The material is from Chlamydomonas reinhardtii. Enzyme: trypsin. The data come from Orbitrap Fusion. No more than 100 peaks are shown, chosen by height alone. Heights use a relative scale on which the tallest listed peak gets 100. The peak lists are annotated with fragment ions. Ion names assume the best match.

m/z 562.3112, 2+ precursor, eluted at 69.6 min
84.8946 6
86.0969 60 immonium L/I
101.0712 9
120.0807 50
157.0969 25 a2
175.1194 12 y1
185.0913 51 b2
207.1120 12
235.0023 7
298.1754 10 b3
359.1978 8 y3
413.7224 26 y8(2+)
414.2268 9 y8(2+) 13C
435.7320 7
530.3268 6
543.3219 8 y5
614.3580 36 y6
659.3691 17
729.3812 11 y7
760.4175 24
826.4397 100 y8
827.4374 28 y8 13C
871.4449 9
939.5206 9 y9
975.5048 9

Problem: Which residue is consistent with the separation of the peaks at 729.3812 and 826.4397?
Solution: Delta = 97.0585; match: proline (P) (residue mass 97.0528).

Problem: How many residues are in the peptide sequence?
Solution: Its length is 11 residues.

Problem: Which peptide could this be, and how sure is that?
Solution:
  SPLPDAALPSR [near certain, 99%]
Probably mixed in: FSQTEELLR (2+), giving y4 at 530.3268 | y5 at 659.3691 | y6 at 760.4175 | y8 at 975.5048